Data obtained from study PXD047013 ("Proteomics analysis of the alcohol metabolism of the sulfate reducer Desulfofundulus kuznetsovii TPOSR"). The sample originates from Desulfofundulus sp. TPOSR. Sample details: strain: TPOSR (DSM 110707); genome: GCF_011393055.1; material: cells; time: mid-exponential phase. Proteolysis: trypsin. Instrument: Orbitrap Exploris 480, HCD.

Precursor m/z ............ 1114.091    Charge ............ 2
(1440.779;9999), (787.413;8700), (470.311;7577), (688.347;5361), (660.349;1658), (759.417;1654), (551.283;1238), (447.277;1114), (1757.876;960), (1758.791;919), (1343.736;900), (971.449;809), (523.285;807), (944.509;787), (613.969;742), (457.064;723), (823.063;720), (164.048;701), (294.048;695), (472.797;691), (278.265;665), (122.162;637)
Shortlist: {"PENPLHVPPWTGFIGDPVVR": "90%"}
Elemental formula: C105H155N27O27 | Monoisotopic mass: 2226.1586 Da | Explained intensity: 81% | Bonds covered: 5 of 19 | Order taken from the database: P1-L5, P9-D16, P17-R20
Fragment annotation: [(447.277, "internal-PLHV"), (470.311, "y4"), (551.283, "b5"), (660.349, "a6"), (688.347, "b6"), (759.417, "a7"), (787.413, "b7"), (1343.736, "y12"), (1440.779, "y13"), (1757.876, "b16")]